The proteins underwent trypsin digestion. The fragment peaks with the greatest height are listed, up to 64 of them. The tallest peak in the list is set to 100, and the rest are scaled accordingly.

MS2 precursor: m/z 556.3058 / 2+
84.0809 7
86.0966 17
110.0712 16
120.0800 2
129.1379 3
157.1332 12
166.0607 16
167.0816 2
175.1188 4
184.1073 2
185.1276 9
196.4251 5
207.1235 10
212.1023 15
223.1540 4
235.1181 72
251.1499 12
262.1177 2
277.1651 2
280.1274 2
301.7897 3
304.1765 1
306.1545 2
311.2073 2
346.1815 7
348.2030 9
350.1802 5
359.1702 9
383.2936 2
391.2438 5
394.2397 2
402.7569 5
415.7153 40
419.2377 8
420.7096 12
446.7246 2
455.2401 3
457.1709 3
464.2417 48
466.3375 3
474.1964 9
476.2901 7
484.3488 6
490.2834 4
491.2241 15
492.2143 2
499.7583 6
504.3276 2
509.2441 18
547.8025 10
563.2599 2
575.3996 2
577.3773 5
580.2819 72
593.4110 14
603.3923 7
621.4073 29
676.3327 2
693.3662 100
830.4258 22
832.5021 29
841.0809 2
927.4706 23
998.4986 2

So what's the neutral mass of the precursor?
1110.597 Da, found by subtracting 1.00728 from the m/z and multiplying the difference by 2.

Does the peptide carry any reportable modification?
The answer is no.

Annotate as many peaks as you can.
175.1188,y1 +R
346.1815,y3 +GN
509.2441,y4 +Y
580.2819,y5 +A
693.3662,y6 +L
830.4258,y7 +H
415.7153,y7++
927.4706,y8 +P
464.2417,y8++
499.7583,y9++ +A
185.1276,b2 +IA
419.2377,b4 +PH
492.2143,y4-NH3
563.2599,y5-NH3
676.3327,y6-NH3
157.1332,a2
391.2438,a4
207.1235,int. PH-CO
223.1540,int. HL-CO
235.1181,int. PH
251.1499,int. HL
306.1545,int. APH
348.2030,int. PHL
86.0966,Imm-L/I
110.0712,Imm-H

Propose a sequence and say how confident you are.
  IAPHLAYGNR	99%